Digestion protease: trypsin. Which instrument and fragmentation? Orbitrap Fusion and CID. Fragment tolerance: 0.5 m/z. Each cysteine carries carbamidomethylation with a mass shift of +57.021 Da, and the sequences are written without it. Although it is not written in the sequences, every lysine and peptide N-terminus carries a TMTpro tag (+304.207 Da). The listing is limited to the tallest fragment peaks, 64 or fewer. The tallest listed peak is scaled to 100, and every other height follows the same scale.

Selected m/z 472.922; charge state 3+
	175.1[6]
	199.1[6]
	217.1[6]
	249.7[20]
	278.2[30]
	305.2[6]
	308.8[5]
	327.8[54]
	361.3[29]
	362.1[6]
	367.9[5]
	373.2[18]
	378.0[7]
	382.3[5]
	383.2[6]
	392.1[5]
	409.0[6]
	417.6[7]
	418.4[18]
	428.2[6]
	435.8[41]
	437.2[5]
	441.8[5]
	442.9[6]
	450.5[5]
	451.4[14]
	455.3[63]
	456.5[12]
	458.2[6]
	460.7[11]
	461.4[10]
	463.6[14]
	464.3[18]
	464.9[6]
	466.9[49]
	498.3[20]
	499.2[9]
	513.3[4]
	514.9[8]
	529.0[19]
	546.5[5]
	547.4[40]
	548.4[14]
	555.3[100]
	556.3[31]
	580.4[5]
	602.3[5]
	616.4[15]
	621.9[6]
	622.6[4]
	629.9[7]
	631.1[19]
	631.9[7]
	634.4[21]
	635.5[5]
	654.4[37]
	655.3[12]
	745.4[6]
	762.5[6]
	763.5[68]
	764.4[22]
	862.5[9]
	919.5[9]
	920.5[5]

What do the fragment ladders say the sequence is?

At charge 3+, a precursor m/z of 472.922 gives a neutral mass of 1415.744 Da.

The y ladder begins at 19.018 (water plus a proton) and is read from the C-terminus:
y1 175.1: +156.1 = R
y2 361.3: +186.2 = W
y3 498.3: +137.0 = H
y4 555.3: +57.0 = G
y5 654.4: +99.1 = V
Step from the final y ion to the whole peptide (MH+): 762.4 = a gap (residues unknown)

b series | from N-terminus | start H+ (1.007):
b1 418.4: +417.4 = L/I with the terminal +304.21
b2 547.4: +129.0 = E
b3 634.4: +87.0 = S
b4 763.5: +129.1 = E
b5 862.5: +99.0 = V
b6 919.5: +57.0 = G
Remainder from the last b ion to MH+ minus water: 479.2 = a gap (residues unknown)

The peptide that matches is LESEVGHWR, with a calculated mass of 1415.748 Da. Note that the steps do not separate L from I.

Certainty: very high
Identified fragments: y1 (175.1), y2 (361.3), y3 (498.3), y3^2 (249.7), y4 (555.3), y4^2 (278.2), y5 (654.4), y5^2 (327.8), y7^2 (435.8), b1 (418.4), b2 (547.4), b3 (634.4), b4 (763.5), b4^2 (382.3), b5 (862.5), b6 (919.5), b6^2 (460.7), b7^2 (529.0), b8^2 (621.9), b3-H2O (616.4), b4-H2O^2 (373.2), b6-H2O^2 (451.4), p-H2O^3 (466.9), y2+i (362.1), b2+i (548.4), y4+i (556.3), b3+i (635.5), y5+i (655.3), b4+i (764.4), b6+i (920.5)